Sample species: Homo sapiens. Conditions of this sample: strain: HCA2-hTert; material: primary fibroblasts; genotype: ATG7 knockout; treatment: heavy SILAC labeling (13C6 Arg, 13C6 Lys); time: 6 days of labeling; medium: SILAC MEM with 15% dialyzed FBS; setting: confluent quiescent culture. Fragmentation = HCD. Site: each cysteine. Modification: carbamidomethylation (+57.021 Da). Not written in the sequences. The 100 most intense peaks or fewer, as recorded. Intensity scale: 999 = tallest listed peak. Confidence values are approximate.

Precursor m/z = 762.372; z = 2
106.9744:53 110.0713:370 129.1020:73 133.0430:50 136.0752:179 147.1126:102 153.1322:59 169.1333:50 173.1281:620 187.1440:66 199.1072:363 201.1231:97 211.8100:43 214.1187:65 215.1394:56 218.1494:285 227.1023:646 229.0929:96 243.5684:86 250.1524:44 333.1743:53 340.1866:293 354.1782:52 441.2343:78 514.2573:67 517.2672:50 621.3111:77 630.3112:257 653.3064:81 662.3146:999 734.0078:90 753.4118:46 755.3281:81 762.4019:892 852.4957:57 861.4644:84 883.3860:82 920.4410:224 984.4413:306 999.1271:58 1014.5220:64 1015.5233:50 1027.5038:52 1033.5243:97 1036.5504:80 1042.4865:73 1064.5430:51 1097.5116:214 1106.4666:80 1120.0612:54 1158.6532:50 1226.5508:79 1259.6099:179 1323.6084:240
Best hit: TVPELTQQM[+15.9949]FDAK (prob. 99%)
Modified residues: oxidation on M9
Formula: C66H106N16O23S
Theoretical neutral mass: 1522.7337 Da
Share of listed intensity explained: 64%
Cleavages seen: 9 of 12
Observed mass: 1522.729 Da
Labelled peaks: y1-H2O = 129.1020; y1 = 147.1126; a2 = 173.1281; internal LT-CO = 187.1440; internal PE-CO = 199.1072; b2 = 201.1231; internal LT = 215.1394; y2 = 218.1494; internal PE = 227.1023; y3 = 333.1743; internal PEL = 340.1866; internal PELT = 441.2343; y11-CH4SO^2 = 630.3112; y11-H2O^2 = 653.3064; y11^2 = 662.3146; y6 = 755.3281; y7 = 883.3860; y8-CH4SO = 920.4410; y8 = 984.4413; y9-CH4SO = 1033.5243; y9 = 1097.5116; y10 = 1226.5508; y11-CH4SO = 1259.6099; y11 = 1323.6084